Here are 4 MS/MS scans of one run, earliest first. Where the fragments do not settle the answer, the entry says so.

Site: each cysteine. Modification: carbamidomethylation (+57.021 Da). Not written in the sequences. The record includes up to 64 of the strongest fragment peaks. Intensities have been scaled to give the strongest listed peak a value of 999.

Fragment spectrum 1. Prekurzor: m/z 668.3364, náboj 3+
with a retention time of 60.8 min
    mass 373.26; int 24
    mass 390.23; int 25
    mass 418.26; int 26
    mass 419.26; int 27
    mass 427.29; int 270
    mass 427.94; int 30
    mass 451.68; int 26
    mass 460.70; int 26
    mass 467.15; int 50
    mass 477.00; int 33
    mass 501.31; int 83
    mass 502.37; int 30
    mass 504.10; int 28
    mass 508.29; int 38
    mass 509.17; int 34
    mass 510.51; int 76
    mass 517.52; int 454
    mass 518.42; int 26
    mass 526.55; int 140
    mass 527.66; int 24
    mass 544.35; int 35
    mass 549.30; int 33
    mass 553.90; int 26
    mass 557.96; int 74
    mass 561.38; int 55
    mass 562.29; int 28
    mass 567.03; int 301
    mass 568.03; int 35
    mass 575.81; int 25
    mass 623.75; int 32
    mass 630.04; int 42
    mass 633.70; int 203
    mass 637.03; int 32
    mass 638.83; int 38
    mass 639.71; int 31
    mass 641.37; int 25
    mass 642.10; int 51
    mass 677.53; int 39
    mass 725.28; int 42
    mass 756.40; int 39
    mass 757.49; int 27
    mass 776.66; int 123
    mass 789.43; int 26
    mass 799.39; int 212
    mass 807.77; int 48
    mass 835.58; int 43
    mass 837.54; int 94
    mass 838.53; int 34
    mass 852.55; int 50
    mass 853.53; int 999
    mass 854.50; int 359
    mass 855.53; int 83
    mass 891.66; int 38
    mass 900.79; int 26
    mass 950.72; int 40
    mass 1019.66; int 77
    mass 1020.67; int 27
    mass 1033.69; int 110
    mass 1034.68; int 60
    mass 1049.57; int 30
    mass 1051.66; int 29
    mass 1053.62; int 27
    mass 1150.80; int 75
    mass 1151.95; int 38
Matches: {"TREYTSVITVPN[Deamidated]GGHWGK": "good, 95%"}
Peak identities: y8 at 853.53, b9-H2O²⁺ at 517.52, y8 13C at 854.50, b10-H2O²⁺ at 567.03, y8²⁺ at 427.29, y12²⁺ at 633.70, b9²⁺ at 526.55, b9-H2O at 1033.69, b7 at 837.54, b10 at 1150.80, b9-H2O 13C at 1034.68, b8 at 950.72, y7 at 756.40, b10 13C at 1151.95, b7 13C at 838.53, y9²⁺ at 477.00, b9 at 1051.66, y10 at 1053.62, y3 at 390.23, y6 at 641.37

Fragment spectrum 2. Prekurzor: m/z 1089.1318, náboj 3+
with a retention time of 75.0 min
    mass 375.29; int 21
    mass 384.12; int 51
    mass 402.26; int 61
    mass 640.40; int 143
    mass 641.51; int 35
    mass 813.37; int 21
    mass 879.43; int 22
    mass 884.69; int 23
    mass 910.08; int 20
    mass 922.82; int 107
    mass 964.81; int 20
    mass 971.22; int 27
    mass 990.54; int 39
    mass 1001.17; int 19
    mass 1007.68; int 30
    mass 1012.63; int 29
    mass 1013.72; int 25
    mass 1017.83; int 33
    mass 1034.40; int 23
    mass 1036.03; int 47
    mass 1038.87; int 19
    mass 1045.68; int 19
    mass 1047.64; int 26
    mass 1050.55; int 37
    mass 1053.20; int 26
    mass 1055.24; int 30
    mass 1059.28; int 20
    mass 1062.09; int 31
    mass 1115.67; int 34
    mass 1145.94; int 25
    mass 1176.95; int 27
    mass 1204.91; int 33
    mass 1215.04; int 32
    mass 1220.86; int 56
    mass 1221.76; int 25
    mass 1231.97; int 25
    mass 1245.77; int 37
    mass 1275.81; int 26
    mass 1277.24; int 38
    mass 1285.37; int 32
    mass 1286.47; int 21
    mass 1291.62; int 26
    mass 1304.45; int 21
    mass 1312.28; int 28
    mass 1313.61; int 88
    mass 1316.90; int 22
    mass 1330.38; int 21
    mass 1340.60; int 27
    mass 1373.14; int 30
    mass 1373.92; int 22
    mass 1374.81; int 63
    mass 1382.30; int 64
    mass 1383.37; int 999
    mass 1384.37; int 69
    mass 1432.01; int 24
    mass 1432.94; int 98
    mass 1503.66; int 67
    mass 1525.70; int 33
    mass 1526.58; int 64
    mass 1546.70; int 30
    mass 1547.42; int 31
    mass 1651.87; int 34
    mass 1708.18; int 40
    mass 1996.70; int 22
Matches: {"NTWVPVEGSRDVCN[Deamidated]CCETGNCEPPALSR": "tentative, 50%", "NTWVPVEGSRDVCNCCETGN[Deamidated]CEPPALSR": "speculative, 35%"}
Positional isomers that this scan does not fully resolve.
Peak identities for the first candidate: y24²⁺ at 1383.37, y6 at 640.40, y24³⁺ at 922.82, y25²⁺ at 1432.94, b22²⁺ or y12-NH3 at 1313.61, b3 at 402.26, b3-H2O at 384.12, y6 13C at 641.51, y26²⁺ at 1525.70, b12 at 1340.60, b15-H2O²⁺ at 879.43, y3 at 375.29

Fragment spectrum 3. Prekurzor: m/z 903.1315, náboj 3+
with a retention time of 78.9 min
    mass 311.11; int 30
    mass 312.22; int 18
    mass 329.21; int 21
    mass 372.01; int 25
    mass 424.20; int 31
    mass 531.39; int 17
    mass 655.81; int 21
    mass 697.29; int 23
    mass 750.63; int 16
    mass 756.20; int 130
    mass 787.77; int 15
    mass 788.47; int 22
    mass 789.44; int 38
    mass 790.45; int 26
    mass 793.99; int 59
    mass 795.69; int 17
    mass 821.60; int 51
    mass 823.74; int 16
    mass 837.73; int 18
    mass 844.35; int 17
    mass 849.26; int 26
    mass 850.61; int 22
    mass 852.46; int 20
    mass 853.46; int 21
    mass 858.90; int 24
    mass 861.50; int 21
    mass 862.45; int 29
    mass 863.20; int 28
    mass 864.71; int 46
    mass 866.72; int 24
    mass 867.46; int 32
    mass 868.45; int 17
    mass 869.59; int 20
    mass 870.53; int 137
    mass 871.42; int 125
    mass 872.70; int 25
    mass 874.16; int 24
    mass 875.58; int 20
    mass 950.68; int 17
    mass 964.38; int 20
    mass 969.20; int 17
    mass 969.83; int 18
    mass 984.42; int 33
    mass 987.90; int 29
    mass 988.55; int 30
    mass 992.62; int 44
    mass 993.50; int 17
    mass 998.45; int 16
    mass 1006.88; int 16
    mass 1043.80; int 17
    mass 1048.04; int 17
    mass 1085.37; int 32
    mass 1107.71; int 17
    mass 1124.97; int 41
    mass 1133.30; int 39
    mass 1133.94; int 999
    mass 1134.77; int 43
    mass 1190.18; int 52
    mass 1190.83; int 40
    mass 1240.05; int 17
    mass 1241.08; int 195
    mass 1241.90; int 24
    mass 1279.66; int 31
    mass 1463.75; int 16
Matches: {"VQTLPGQENYPAVHAN[Deamidated]GIQSQVLSR": "tentative, 50%", "VQTLPGQENYPAVHANGIQ[Deamidated]SQVLSR": "speculative, 15%", "VQTLPGQENYPAVHANGIQSQ[Deamidated]VLSR": "speculative, 15%"}
Positional isomers that this scan does not fully resolve.
Peak identities for the first candidate: y21²⁺ at 1133.94, y23²⁺ at 1241.08, y24³⁺ or y16²⁺ at 870.53, y21³⁺ at 756.20, y22²⁺ at 1190.18, y18²⁺ at 992.62, y15²⁺ at 789.44, b4-H2O at 424.20, b3-H2O at 311.11, b8 at 853.46, b3 at 329.21, y12²⁺ at 655.81

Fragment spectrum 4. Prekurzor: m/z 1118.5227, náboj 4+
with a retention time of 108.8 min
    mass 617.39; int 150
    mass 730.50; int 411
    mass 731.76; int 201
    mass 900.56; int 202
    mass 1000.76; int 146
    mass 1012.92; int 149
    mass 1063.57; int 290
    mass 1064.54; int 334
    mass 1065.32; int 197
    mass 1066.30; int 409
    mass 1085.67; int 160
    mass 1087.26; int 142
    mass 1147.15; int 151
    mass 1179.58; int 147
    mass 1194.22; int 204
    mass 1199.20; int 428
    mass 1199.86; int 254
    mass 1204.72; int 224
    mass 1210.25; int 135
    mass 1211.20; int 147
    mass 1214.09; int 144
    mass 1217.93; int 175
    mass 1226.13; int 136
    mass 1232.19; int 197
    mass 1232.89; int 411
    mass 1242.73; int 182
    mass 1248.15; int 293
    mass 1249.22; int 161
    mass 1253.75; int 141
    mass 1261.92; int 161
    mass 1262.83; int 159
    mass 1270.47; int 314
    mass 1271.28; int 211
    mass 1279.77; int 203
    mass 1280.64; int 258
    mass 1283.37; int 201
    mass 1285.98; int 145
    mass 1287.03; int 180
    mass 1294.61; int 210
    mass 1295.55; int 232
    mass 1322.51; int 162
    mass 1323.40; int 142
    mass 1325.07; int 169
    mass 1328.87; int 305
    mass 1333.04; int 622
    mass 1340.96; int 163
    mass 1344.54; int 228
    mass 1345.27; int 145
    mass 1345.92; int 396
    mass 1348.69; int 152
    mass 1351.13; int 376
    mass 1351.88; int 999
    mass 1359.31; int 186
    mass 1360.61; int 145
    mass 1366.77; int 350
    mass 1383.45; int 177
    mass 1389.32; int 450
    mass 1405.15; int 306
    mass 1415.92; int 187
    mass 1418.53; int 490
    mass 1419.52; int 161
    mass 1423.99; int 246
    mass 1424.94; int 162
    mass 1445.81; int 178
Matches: {"GYSLGNWVCAAKFESNFNTQATNRN[Deamidated]TDGSTDYGILQINSR": "speculative, 25%", "GYSLGNWVCAAKFESNFNTQATN[Deamidated]RNTDGSTDYGILQINSR": "speculative, 20%", "GYSLGNWVCAAKFESNFN[Deamidated]TQATNRNTDGSTDYGILQINSR": "speculative, 15%", "GYSLGNWVCAAKFESNFNTQ[Deamidated]ATNRNTDGSTDYGILQINSR": "speculative, 5%"}
Positional isomers that this scan does not fully resolve.
Peak identities for the first candidate: y32³⁺ at 1199.20, y6 at 730.50, y36³⁺ at 1351.13, y12 at 1366.77, y23²⁺ at 1270.47, y9 at 1063.57, y24²⁺ at 1344.54, y11 at 1279.77, y8 at 900.56, y33³⁺ at 1232.19, b24²⁺ at 1359.31, y5 at 617.39, b11 at 1179.58

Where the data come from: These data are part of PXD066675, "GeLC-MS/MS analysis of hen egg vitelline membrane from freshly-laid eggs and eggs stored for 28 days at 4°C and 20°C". Species: Gallus gallus. Freeze-dried vitelline membranes solubilised in SDS/β-mercaptoethanol, pooled, short SDS-PAGE concentration, in-gel trypsin digestion, C18 desalting; nanoLC (50 cm C18, 120 min gradient) on LTQ Orbitrap Velos Pro; XIC label-free quantification. Sample conditions: strain: Lohmann Tradition laying hens; material: egg vitelline membrane; time: 28 days storage; treatment: storage at 20 °C. Proteins were subjected to digestion with trypsin. Instrument = LTQ Orbitrap Velos. Fragment masses are of low resolution, good to about 0.5 m/z.